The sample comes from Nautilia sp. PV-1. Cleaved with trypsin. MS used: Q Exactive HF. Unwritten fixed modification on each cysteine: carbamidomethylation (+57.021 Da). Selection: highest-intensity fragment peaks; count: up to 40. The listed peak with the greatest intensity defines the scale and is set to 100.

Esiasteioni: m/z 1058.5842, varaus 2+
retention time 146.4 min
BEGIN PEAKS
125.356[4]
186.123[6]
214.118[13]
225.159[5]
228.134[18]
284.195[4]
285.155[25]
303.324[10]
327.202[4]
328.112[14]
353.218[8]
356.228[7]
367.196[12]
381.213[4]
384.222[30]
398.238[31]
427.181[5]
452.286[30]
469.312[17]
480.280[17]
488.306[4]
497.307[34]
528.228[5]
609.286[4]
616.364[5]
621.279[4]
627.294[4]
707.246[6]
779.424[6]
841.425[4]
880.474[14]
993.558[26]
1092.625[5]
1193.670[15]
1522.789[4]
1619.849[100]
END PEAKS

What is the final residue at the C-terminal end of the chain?
The residue is lysine (K).

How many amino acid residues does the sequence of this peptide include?
Residues: 19.

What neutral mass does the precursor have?
Take the m/z, subtract 1.00728, multiply what remains by 2, and you get 2115.154 Da.

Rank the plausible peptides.
LGLNVPDDVTVLTYQDIIK [confident, 99%]

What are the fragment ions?
488.31 → y4
616.36 → y5
779.42 → y6
880.47 → y7
993.56 → y8
1092.63 → y9
1193.67 → y10
1522.79 → y13
1619.85 → y14
284.20 → b3
398.24 → b4
497.31 → b5
381.21 → b4-17
480.28 → b5-17
469.31 → a5
186.12 → NV-28 internal
214.12 → NV internal
228.13 → LN internal
285.16 → GLN internal
327.20 → LNV internal
328.11 → PDD internal
384.22 → GLNV internal
427.18 → VPDD internal
528.23 → PDDVT internal
627.29 → PDDVTV internal

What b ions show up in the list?
b3, b4 and b5.